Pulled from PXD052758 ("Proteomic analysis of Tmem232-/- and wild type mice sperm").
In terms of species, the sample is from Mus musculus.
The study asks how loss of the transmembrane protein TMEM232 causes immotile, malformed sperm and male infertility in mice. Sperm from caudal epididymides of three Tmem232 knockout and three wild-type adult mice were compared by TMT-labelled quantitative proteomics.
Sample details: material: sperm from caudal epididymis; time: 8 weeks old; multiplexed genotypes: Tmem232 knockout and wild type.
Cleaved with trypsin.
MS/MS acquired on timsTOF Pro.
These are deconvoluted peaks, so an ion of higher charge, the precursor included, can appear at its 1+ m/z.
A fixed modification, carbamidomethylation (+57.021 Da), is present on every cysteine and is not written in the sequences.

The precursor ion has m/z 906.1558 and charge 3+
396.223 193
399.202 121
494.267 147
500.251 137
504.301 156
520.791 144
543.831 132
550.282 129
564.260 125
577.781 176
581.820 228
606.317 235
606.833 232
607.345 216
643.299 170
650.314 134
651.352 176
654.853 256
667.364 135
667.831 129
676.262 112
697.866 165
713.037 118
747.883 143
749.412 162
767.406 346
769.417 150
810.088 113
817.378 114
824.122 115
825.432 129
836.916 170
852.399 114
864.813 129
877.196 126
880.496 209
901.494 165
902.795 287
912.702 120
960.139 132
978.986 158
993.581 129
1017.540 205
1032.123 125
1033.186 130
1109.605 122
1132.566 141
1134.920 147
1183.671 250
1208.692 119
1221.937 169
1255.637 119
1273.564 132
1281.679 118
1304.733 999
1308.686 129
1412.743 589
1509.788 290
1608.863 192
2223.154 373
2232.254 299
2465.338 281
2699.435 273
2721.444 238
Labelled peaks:
697.866 b12-H2O(2+)
749.412 int PHCKLL
767.406 y6
880.496 y7
993.581 y8
1017.540 b18-NH3(2+)
1281.679 b11-NH3
1304.733 y11
1412.743 b12
1509.788 b13
1608.863 b14
2232.254 y19
Candidate peptides:
1. YSPHCKLLIVSNPVDILTYVAWK	fairly confident
Mods: only the fixed ones; Elemental formula: C128H198N30O33S; Share of listed intensity explained: 30%; Species: Mus musculus; Precursor neutral mass: 2715.446 Da; Order not shown by the fragments: Y1-H4, C5-N12, T18-K23